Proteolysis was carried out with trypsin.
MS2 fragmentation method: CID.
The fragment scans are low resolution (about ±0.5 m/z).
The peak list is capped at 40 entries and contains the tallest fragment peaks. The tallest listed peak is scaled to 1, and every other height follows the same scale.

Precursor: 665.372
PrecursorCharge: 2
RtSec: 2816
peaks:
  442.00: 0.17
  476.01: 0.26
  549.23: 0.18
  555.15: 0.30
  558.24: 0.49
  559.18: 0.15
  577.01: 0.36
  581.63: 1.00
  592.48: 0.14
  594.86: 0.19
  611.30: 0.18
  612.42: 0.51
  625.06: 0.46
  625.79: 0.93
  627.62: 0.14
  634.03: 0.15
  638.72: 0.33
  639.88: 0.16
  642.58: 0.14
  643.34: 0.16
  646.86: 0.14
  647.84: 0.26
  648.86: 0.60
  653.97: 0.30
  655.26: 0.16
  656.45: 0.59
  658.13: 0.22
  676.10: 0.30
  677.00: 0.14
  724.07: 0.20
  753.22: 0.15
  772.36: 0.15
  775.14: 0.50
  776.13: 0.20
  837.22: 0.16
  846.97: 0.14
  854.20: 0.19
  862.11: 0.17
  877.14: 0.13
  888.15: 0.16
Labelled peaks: 476.01: y4; 577.01: y5; 676.10: y6; 775.14: y7; 888.15: y8; 558.24: y10^2; 442.00: b4; 555.15: b5; 753.22: b7; 658.13: y6-18; 656.45: parent-18^2; 677.00: y6 13C; 776.13: y7 13C
Peptide: TIQVIVVTDGER
Est. probability: 0.99
Modifications: none
Elemental formula: C57H100N16O20
Theoretical neutral mass: 1328.7300 Da
Intensity explained: 34%
Backbone bonds with an ion: 6 of 11
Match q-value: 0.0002
Measured neutral mass: 1328.729 Da